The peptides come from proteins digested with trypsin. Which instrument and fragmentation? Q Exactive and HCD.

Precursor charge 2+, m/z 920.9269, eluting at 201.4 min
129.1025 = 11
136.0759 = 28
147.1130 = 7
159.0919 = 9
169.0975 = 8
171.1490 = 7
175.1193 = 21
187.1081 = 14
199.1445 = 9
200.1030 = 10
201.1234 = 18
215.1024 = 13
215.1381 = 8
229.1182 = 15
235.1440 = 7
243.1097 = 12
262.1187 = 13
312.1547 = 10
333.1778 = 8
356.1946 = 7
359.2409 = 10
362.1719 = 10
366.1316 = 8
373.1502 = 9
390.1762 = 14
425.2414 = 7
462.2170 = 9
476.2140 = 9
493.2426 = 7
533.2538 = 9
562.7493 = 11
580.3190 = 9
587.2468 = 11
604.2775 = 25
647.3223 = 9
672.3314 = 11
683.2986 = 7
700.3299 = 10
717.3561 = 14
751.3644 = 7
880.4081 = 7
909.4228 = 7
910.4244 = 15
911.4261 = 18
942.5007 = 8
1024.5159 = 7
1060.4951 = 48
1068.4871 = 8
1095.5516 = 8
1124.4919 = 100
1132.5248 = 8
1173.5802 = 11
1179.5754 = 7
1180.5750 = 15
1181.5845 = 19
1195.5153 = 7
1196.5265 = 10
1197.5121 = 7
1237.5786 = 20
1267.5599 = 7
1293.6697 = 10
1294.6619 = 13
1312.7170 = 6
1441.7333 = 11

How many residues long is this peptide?
It has 16 residues.

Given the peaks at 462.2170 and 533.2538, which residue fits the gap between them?
Observed 71.0368, residue mass 71.0371, matched to alanine (A).

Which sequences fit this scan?
DVFNQLPM(ox)EFAAEADK 99%

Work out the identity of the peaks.
147.1130 y1; 333.1778 y3; 462.2170 y4; 533.2538 y5; 751.3644 y7; 880.4081 y8; 1124.4919 y10; 562.7493 y10++; 215.1024 b2; 362.1719 b3; 476.2140 b4; 604.2775 b5; 717.3561 b6; 129.1025 y1-H2O; 1060.4951 y10-CH4SO; 1173.5802 y11-CH4SO; 587.2468 b5-NH3; 700.3299 b6-NH3; 187.1081 a2; 356.1946 internal NQL; 390.1762 internal FNQ

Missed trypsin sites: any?
The peptide contains none.

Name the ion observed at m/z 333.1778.
m/z 333.1778 = y3; the last 3 residues (ADK), charge 1+.

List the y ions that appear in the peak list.
y1, y3, y4, y5, y7, y8 and y10.